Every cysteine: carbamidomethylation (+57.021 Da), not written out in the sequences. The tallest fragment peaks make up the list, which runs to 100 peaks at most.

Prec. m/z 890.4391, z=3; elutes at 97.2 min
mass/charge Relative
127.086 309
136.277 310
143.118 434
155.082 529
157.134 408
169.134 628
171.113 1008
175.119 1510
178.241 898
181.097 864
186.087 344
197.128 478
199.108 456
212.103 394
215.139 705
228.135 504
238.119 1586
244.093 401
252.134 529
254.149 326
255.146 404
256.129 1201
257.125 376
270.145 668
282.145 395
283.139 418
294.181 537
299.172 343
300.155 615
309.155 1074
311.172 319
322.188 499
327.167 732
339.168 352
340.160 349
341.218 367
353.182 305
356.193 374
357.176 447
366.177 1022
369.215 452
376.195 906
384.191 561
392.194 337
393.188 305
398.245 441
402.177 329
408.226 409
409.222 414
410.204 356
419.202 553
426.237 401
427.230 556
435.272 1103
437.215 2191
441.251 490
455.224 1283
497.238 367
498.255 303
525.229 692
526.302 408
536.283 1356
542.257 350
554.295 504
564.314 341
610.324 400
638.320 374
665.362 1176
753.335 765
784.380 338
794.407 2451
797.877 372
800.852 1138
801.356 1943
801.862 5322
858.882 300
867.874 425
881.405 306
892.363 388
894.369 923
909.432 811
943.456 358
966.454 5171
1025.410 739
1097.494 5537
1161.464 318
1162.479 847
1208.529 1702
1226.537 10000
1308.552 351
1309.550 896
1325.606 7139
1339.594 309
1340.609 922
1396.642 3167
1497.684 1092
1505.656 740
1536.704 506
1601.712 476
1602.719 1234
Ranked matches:
1) LGEGANIEIGLPPVFHMGSCVDNSR, 0.90
Mods: only the fixed ones; Elemental formula: C114H181N33O37S2; Matched intensity: 22%; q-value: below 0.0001; Protein match: Carbon monoxide dehydrogenase/acetyl-CoA synthase subunit beta (P27989); Position in protein: 531-555; Organism: Moorella thermoacetica
What each peak is: 143.118: a2, 171.113: b2, 175.119: y1, 244.093: GEG internal, 282.145: b3-H2O, 294.181: PPV internal, 299.172: ANI internal, 300.155: b3, 339.168: b4-H2O, 356.193: GANI internal, 357.176: b4, 376.195: y3, 410.204: b5-H2O, 441.251: PPVF internal, 525.229: b6-NH3, 542.257: b6, 638.320: b7-NH3, 753.335: y13^2, 784.380: b8, 801.862: y14^2, 894.369: y8, 943.456: y17^2, 1025.410: y9, 1162.479: y10, 1309.550: y11, 1505.656: y13, 1602.719: y14

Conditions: The sample material stems from Moorella thermoacetica ATCC 39073. Conditions of this sample: strain: ATCC 39073. Digestion was done with trypsin. MS2 spectra: HCD, acquired on Orbitrap Fusion Lumos.